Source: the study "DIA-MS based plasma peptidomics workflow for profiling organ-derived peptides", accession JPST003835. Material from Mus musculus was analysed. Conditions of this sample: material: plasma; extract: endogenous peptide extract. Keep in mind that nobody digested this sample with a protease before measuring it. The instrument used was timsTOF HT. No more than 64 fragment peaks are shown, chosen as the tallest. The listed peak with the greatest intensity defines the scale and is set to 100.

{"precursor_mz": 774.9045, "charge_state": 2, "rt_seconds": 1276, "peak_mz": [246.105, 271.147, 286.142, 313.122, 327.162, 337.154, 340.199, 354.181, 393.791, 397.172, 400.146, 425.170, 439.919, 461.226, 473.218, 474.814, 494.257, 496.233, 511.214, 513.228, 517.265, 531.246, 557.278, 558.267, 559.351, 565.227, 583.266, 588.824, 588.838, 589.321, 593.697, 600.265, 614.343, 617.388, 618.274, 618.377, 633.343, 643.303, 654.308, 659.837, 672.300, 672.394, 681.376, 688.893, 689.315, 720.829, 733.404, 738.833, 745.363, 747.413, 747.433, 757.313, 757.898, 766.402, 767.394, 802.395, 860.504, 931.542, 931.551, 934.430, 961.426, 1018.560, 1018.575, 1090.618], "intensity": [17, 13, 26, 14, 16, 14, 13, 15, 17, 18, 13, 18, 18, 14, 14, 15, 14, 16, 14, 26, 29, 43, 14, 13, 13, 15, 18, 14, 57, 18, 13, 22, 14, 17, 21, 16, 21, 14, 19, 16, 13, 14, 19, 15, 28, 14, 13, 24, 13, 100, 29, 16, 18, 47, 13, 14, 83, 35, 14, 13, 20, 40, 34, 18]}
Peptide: GDLSSASAIMGNAKVK
P(correct): 0.99
PTMs: none
Calculated monoisotopic mass: 1547.7977 Da
Bonds covered: 8 of 15
Observed mass: 1547.794 Da
Order not fixed by the main ion series: G1-D2, S5-A6, M10-G11, N12-K16
Fragment assignments:
286.14 → b3
513.23 → b6-H2O
531.25 → b6
559.35 → y5
588.82 → y12 2+
589.32 → y12 2+ isotope
600.27 → b7-H2O
618.27 → b7
643.30 → b14-H2O 2+
688.89 → y14 2+
689.32 → b8
747.41 → y7
766.40 → parent-NH3 2+
802.40 → b9
860.50 → y8
931.54 → y9
1018.58 → y10